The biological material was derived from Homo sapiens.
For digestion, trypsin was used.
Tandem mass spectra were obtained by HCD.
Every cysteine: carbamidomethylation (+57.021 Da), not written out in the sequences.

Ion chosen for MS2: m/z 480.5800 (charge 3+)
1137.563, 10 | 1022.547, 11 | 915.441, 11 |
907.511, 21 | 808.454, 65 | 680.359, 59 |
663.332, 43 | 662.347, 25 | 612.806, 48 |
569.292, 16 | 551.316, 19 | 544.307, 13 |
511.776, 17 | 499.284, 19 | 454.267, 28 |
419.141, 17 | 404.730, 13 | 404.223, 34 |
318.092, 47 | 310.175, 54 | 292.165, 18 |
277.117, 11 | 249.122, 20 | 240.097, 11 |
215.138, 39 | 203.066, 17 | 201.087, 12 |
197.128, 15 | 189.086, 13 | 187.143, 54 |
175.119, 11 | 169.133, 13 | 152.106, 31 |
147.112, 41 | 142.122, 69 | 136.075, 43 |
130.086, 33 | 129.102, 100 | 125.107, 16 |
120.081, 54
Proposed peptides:
- LTSDDVKEQIYK with an M+1 precursor (confidence 90%)
Modifications: none; Calculated monoisotopic mass: 1437.7351 Da; Bonds covered: 10 of 11; Protein match: Small ribosomal subunit protein uS15 (RPS13, P62277); Protein's organism: Homo sapiens; Precursor neutral mass: 1438.718 Da (M+1 peak); Residues whose order the peaks leave open: Q9-I10
Peaks accounted for: 147.112 y1, 310.175 y2, 551.316 y4, 680.359 y5, 808.454 y6, 404.730 y6++, 454.267 y7++, 1022.547 y8, 511.776 y8++, 569.292 y9++, 612.806 y10++, 663.332 y11++, 215.138 b2, 129.102 y1-H2O, 130.086 y1-NH3, 292.165 y2-H2O, 662.347 y5-H2O, 197.128 b2-H2O, 187.143 a2, 189.086 int TS, 203.066 int SD, 318.092 int SDD, 419.141 int TSDD, 499.284 int KEQI, 136.075 Y immonium